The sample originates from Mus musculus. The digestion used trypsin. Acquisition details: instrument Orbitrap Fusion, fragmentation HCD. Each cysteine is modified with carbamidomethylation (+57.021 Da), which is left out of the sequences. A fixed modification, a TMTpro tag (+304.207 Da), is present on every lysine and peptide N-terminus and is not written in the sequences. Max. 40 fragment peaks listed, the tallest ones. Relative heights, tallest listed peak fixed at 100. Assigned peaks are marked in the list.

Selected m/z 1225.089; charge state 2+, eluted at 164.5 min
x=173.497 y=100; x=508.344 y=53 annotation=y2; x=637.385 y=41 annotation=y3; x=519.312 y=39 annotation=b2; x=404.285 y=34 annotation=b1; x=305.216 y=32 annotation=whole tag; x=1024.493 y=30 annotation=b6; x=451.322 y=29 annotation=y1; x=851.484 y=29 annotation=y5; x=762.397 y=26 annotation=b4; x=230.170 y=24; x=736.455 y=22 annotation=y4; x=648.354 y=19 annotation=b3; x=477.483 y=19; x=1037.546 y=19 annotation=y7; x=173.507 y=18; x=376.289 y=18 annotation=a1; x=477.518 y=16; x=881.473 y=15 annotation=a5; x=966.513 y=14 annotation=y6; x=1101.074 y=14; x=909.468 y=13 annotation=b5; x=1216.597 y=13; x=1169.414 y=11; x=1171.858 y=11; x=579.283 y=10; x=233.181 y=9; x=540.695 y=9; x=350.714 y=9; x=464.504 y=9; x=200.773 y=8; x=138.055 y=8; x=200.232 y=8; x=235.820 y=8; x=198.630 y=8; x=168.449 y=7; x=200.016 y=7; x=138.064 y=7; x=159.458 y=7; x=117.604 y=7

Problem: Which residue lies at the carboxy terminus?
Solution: K = lysine.

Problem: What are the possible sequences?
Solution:
- VDENFDCVEADDVEGK (prob. 99%)

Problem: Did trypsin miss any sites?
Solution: None were missed.

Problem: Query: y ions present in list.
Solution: y1, y2, y3, y4, y5, y6 and y7.

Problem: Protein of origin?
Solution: Histone acetyltransferase type B catalytic subunit (Hat1, Q8BY71), residues 92 to 107.

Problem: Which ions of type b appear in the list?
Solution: b1, b2, b3, b4, b5 and b6.